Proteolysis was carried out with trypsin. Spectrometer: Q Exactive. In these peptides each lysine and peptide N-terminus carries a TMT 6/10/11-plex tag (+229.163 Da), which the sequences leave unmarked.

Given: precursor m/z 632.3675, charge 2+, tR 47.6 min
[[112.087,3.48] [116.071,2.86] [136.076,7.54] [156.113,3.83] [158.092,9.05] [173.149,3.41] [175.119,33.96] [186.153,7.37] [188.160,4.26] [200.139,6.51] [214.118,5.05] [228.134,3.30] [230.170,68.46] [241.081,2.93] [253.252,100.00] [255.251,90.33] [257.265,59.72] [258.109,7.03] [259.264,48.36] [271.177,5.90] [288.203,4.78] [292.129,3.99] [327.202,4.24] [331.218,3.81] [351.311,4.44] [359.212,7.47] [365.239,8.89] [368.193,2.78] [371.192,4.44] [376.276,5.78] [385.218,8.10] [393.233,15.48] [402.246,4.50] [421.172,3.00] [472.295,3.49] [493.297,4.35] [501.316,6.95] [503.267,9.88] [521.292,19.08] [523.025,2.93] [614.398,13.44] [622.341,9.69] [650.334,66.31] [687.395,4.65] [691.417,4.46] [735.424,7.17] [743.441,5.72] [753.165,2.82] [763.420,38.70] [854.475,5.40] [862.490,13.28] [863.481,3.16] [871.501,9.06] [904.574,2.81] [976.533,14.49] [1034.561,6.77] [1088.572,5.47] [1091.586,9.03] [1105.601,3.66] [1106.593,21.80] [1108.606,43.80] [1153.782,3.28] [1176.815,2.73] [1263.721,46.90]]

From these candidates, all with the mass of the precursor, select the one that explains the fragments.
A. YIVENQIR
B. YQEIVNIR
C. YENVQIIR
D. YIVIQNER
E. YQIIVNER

B; YQEIVNIR.

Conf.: very high, 99%
Matched peaks:
175.119,y1
288.203,y2
402.246,y3
501.316,y4
614.398,y5
743.441,y6
871.501,y7
393.233,b1
521.292,b2
650.334,b3
763.420,b4
862.490,b5
976.533,b6
158.092,y1-NH3
271.177,y2-NH3
385.218,y3-NH3
854.475,y7-NH3
365.239,a1
493.297,a2
622.341,a3
735.424,a4
1263.721,prec
327.202,int(IVN)
371.192,int(QEI)
112.087,imm(R-NH3)
136.076,imm(Y)
230.170,whole tag